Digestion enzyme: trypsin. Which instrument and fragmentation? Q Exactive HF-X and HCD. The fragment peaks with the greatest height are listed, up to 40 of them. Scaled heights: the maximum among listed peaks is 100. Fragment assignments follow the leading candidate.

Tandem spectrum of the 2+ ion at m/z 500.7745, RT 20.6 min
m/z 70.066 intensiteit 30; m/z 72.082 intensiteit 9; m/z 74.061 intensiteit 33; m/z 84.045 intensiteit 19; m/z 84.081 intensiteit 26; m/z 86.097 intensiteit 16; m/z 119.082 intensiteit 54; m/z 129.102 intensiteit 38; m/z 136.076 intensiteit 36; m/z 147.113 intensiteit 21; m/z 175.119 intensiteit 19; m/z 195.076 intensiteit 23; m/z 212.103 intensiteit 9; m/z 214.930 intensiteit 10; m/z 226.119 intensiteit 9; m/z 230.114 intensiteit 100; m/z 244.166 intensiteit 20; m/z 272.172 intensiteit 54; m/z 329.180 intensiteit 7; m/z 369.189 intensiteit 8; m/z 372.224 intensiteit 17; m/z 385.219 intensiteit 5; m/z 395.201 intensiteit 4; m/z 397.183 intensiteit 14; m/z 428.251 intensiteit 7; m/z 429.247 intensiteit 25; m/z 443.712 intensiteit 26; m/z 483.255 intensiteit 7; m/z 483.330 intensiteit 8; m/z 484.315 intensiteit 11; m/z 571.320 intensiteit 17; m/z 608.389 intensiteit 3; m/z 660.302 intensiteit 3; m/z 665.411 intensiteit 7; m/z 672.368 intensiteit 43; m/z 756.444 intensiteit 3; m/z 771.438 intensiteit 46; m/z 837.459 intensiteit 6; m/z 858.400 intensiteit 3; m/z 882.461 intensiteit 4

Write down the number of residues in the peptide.
Its length is 10 residues.

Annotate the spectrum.
70.066 is imm P; 72.082 is imm V; 74.061 is a1; 84.045 is imm Q-NH3; 84.081 is imm K-NH3; 129.102 is y1-H2O; 147.113 is y1; 212.103 is b2-H2O; 226.119 is internal PQ; 230.114 is b2; 329.180 is b3; 372.224 is y3; 429.247 is y4; 483.255 is b5-H2O; 571.320 is y6; 672.368 is y7; 771.438 is y8; 882.461 is y9-NH3

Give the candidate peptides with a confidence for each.
TQVTAAGPQK (99%)

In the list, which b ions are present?
b2 and b3.

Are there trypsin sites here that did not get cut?
Zero missed sites.

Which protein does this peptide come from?
YEATS domain-containing protein 2 (Yeats2, Q3TUF7), residues 718 to 727.

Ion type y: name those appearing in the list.
y1, y3, y4, y6, y7 and y8.